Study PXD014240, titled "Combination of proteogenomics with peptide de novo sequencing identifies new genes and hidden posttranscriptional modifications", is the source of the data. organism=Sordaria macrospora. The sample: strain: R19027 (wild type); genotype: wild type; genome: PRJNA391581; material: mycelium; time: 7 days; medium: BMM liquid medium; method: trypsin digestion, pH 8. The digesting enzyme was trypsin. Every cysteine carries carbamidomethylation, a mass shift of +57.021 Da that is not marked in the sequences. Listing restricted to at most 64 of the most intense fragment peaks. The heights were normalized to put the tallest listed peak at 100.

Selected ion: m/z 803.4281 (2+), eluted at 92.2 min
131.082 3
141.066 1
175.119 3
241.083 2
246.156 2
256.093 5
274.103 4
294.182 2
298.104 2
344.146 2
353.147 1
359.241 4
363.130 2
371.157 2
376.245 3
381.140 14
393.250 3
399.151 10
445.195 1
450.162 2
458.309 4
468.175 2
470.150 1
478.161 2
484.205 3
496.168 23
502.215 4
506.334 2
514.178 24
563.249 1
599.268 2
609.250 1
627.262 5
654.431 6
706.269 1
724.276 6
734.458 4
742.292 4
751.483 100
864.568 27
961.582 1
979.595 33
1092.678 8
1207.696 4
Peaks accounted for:
- 175.119: y1
- 246.156: y2
- 359.241: y3
- 458.309: y4
- 654.431: y6
- 751.483: y7
- 376.245: y7²⁺
- 864.568: y8
- 979.595: y9
- 1092.678: y10
- 1207.696: y11
- 241.083: b2
- 298.104: b3
- 399.151: b4
- 514.178: b5
- 627.262: b6
- 742.292: b7
- 734.458: y7-NH3
- 961.582: y9-H2O
- 381.140: b4-H2O
- 496.168: b5-H2O
- 609.250: b6-H2O
- 724.276: b7-H2O
- 371.157: a4
- 599.268: a6
- 256.093: int GTD-H2O
- 274.103: int GTD
- 294.182: int PPV
- 344.146: int DLD
- 393.250: int PPVV
- 445.195: int TDLD
- 506.334: int PPVVL
Proposed peptide: [-17.0265]-QEGTDLDLPPVVLAR
Confidence: secure
Formula: C71H116N18O24
Matched intensity: 93%
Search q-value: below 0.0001
Protein: Peptidase M20 dimerisation domain-containing protein (SMACR_06937, A0A8S8ZS56)
Species: Sordaria macrospora
Observed mass: 1604.842 Da